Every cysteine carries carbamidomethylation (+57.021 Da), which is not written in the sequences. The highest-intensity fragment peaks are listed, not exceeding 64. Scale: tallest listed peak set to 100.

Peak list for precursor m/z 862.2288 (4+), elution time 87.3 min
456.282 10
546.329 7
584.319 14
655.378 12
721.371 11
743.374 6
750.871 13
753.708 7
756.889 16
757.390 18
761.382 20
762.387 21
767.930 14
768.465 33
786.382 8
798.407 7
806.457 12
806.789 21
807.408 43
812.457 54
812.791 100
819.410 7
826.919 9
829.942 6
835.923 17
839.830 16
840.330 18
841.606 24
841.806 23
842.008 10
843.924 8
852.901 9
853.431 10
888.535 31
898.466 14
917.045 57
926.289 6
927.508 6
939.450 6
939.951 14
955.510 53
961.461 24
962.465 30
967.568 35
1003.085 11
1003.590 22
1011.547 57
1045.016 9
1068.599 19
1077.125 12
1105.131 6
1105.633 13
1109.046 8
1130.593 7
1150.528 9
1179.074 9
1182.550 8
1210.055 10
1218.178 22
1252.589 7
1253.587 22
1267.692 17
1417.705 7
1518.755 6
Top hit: KAALEAEGGALPEGFATGPGGEIIVEKVVQVPKAL - 0.60
Measured neutral mass: 3444.886 Da
Peak identities:
888.535 → y17²⁺
917.045 → y18²⁺ +G
967.568 → y19²⁺ +T
1003.085 → y20²⁺ +A
1105.131 → y22²⁺ +GF
1218.178 → y24²⁺ +PE
812.457 → y24³⁺
898.466 → b10
1011.547 → b11 +L
721.371 → b15²⁺
756.889 → b16²⁺ +A
807.408 → b17²⁺ +T
835.923 → b18²⁺ +G
798.407 → b17-H2O²⁺
826.919 → b18-H2O²⁺
456.282 → internal-VEKV
757.390 → b16²⁺ 13C
812.791 → y24³⁺ 13C
1003.590 → y20²⁺ 13C
1105.633 → y22²⁺ 13C

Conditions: organism=Chlamydomonas reinhardtii. Digestion was done with chymotrypsin. Acquisition details: instrument Orbitrap Fusion Lumos, fragmentation CID.